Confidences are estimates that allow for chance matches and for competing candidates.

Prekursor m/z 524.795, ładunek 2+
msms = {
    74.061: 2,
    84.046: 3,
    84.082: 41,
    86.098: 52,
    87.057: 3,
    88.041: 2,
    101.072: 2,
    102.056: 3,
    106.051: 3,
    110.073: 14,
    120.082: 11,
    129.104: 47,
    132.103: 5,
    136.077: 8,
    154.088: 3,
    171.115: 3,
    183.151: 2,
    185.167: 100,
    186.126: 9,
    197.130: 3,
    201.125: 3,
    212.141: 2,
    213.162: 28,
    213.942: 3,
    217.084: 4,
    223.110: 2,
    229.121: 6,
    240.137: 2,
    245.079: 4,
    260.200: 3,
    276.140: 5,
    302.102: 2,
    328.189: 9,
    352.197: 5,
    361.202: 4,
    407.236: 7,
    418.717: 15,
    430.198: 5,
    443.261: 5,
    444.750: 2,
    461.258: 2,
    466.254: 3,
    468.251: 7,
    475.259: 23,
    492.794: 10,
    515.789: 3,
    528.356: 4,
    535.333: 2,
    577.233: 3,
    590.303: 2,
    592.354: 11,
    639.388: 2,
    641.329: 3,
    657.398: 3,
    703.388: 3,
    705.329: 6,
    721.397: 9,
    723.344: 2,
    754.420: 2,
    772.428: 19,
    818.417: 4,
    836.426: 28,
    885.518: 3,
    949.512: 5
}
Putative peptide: VLDEGKM(ox)KL (99%)
Mods: oxidation on M7
Theoretical neutral mass: 1047.5634 Da
Backbone bonds with an ion: 8 of 8
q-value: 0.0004
Organism: Homo sapiens
Neutral mass: 1047.575 Da
Residues whose order the peaks leave open: none
Fragment matches:
84.046	immonium E-H2O
84.082	immonium K-NH3
86.098	immonium L/I
88.041	immonium D
102.056	immonium E
132.103	y1
185.167	a2
186.126	int. GK
201.125	int. LD-CO
213.162	b2
217.084	int. DE-CO
229.121	int. LD
245.079	int. DE
260.200	y2
276.140	int. KM(ox)
302.102	int. DEG
328.189	b3
352.197	y6-H2O++
361.202	y6++
407.236	y3
418.717	y7++
430.198	int. DEGK
443.261	y8-CH4SO++
461.258	int. GKM(ox)K
466.254	y8-H2O++
475.259	y8++
492.794	p-CH4SO++
515.789	p-H2O++
528.356	y5-CH4SO
535.333	y4
592.354	y5
657.398	y6-CH4SO
703.388	y6-H2O
721.397	y6
772.428	y7-CH4SO
818.417	y7-H2O
836.426	y7
885.518	y8-CH4SO
949.512	y8

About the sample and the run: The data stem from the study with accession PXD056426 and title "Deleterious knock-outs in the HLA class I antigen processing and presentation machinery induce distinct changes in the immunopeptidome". The specimen is from Homo sapiens. Recorded for this sample: strain: HAP1; material: cultured cells; extract: HLA class I immunopeptides (W6/32 immunoprecipitation). No enzymatic digestion preceded the measurement of these peptides. Instrument: Q Exactive HF, HCD.